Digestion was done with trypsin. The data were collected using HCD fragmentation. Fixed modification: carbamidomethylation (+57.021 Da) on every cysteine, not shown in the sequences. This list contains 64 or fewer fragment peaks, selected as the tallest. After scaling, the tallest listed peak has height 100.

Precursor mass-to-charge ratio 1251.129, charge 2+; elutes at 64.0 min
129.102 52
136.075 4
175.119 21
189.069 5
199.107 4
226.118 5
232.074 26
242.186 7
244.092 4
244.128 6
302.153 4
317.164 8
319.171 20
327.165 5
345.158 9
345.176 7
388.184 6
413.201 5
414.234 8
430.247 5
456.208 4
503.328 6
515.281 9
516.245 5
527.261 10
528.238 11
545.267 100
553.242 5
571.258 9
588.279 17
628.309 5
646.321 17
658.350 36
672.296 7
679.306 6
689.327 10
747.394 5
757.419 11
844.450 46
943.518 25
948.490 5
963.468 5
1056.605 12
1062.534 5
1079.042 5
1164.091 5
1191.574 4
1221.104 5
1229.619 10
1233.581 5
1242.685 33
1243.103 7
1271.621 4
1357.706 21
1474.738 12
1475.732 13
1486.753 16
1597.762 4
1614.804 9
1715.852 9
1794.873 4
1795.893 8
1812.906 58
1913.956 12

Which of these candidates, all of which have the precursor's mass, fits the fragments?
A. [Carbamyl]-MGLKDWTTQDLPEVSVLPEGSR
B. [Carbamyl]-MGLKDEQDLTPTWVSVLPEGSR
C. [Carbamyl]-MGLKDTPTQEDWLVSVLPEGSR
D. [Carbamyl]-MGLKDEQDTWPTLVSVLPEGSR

Option: C; peptide: [Carbamyl]-MGLKDTPTQEDWLVSVLPEGSR.

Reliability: 0.99
Fragment matches:
ion	m/z
y1	175.119
int(TP)	199.107
b2	232.074
int(LK)	242.186
int(KD)	244.128
a3	317.164
y3	319.171
int(PTQ)	327.165
b3	345.158
int(KDT)	345.176
int(GLKD)	414.234
int(PTQE)	456.208
y5-H2O	527.261
y5-NH3	528.238
y5	545.267
b5-NH3	571.258
b5	588.279
y6	658.350
b6-NH3	672.296
b6	689.327
y7	757.419
y8	844.450
y9	943.518
y10	1056.605
y19 2+	1079.042
y21 2+	1164.091
y11	1242.685
y12	1357.706
y13	1486.753
y14	1614.804
y15	1715.852
y16-NH3	1795.893
y16	1812.906
y17	1913.956